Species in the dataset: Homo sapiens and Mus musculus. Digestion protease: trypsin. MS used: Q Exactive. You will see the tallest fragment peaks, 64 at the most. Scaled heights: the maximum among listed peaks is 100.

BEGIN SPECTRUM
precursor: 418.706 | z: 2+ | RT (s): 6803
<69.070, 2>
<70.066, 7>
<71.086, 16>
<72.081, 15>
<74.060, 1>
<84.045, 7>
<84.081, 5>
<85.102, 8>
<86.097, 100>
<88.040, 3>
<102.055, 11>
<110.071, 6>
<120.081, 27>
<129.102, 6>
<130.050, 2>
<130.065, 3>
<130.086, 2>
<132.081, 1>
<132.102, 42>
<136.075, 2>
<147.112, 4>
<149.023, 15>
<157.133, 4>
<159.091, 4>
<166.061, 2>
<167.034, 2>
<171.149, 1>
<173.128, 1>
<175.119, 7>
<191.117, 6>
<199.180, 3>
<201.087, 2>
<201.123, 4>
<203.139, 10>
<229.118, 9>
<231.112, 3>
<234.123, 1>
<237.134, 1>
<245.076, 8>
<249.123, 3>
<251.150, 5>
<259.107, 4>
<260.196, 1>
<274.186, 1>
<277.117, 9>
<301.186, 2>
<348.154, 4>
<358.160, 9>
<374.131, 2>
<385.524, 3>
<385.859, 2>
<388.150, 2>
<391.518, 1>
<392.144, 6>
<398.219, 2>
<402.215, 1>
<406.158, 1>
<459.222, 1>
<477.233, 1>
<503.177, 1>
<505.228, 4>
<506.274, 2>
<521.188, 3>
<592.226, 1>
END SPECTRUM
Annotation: 84.045 = imm. E-H2O; 86.097 = imm. L/I; 88.040 = imm. D; 102.055 = imm. E; 120.081 = imm. F; 132.102 = y1; 201.087 = int EA; 201.123 = a2; 203.139 = y2; 229.118 = b2; 245.076 = int DE; 249.123 = int EF-CO; 259.107 = int EF-H2O; 277.117 = int EF; 348.154 = int FEA; 358.160 = b3; 374.131 = int DEF-H2O; 388.150 = int EFE-H2O; 392.144 = int DEF; 406.158 = int EFE; 477.233 = a4; 505.228 = b4; 521.188 = int DEFE
Putative peptide: IDEFEAL
Conf.: weak, 45%
Runners-up: LDEFEAL (weak, 45%)
Neutral mass: 835.397 Da